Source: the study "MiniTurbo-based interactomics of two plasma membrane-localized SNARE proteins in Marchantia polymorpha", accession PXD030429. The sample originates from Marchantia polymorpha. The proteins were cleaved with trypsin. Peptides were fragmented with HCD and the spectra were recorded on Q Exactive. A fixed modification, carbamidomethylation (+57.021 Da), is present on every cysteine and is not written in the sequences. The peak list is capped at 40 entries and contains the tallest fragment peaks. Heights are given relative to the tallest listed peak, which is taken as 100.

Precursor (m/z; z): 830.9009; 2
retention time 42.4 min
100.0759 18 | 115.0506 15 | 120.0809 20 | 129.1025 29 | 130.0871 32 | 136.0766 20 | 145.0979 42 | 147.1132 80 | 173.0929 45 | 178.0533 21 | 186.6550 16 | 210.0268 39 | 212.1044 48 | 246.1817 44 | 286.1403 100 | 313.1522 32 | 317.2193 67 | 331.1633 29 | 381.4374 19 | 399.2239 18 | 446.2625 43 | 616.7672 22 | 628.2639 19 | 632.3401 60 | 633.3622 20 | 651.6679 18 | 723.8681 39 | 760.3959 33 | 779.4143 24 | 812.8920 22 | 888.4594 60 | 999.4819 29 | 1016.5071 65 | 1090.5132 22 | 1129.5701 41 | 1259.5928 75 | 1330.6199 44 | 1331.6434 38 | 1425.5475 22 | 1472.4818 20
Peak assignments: 147.1132 -> y1 | 246.1817 -> y2 | 317.2193 -> y3 | 446.2625 -> y4 | 632.3401 -> y5 | 760.3959 -> y6 | 888.4594 -> y7 | 1016.5071 -> y8 | 1259.5928 -> y10 | 1330.6199 -> y11 | 173.0929 -> b2 | 331.1633 -> b4 | 129.1025 -> y1-H2O | 130.0871 -> y1-NH3 | 999.4819 -> y8-NH3 | 212.1044 -> b3-H2O | 313.1522 -> b4-H2O | 628.2639 -> b7-NH3 | 145.0979 -> a2
Likeliest peptide: ATGTADQQQQWEAVK, 99%
Molecular formula: C70H109N21O26 | Backbone bonds with an ion: 11 of 14 | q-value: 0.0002 | Protein's organism: Marchantia polymorpha | Neutral mass: 1659.787 Da